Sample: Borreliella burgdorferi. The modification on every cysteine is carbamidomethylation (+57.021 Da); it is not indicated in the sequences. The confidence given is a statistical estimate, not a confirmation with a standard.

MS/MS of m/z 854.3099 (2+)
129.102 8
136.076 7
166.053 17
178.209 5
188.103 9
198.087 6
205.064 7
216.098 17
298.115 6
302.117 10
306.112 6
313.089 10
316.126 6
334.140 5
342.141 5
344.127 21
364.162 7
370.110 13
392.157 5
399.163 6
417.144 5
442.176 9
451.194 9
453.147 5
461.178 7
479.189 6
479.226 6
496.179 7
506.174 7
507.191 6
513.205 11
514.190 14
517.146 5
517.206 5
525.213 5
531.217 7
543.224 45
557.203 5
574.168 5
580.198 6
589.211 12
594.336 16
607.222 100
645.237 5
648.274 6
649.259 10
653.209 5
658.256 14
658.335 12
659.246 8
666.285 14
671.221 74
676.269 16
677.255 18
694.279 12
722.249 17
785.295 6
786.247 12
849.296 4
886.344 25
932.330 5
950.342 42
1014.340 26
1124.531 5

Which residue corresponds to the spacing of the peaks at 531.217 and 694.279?
gap=163.062; residue=tyrosine (Y); residue mass=163.063

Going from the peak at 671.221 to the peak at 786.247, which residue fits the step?
Here the gap is 115.026, a match for aspartate (D) with its residue mass of 115.027.

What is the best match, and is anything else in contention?
- NTSGGGGYPMDPGM[+15.9949]GM[+15.9949]M[+15.9949] 0.99

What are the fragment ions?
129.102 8 ?
136.076 7 imm. Y
166.053 17 y1
178.209 5 ?
188.103 9 a2
198.087 6 b2-H2O
205.064 7 ?
216.098 17 b2
298.115 6 ?
302.117 10 int(PGM[+15.9949])
306.112 6 y3-CH4SO
313.089 10 y2
316.126 6 ?
334.140 5 ?
342.141 5 b4-H2O
344.127 21 int(PMD)
364.162 7 ?
370.110 13 y3
392.157 5 ?
399.163 6 b5-H2O
417.144 5 int(DPGM[+15.9949])
442.176 9 ?
451.194 9 ?
453.147 5 y4-CH4SO
461.178 7 ?
479.189 6 ?
479.226 6 ?
496.179 7 ?
506.174 7 int(PGM[+15.9949]GM[+15.9949])
507.191 6 int(YPMD)
513.205 11 b7-H2O
514.190 14 b7-NH3
517.146 5 y4
517.206 5 ?
525.213 5 ?
531.217 7 b7
543.224 45 ?
557.203 5 ?
574.168 5 y5
580.198 6 ?
589.211 12 ?
594.336 16 ?
607.222 100 y6-CH4SO
645.237 5 int(PMDPGM[+15.9949])
648.274 6 ?
649.259 10 ?
653.209 5 ?
658.256 14 ?
658.335 12 ?
659.246 8 ?
666.285 14 a8
671.221 74 y6
676.269 16 b8-H2O
677.255 18 b8-NH3
694.279 12 b8
722.249 17 y7-CH4SO
785.295 6 ?
786.247 12 y7
849.296 4 ?
886.344 25 ?
932.330 5 ?
950.342 42 y9-CH4SO
1014.340 26 y9
1124.531 5 ?

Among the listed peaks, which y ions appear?
y1, y2, y3, y4, y5, y6, y7 and y9.

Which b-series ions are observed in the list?
b2, b7 and b8.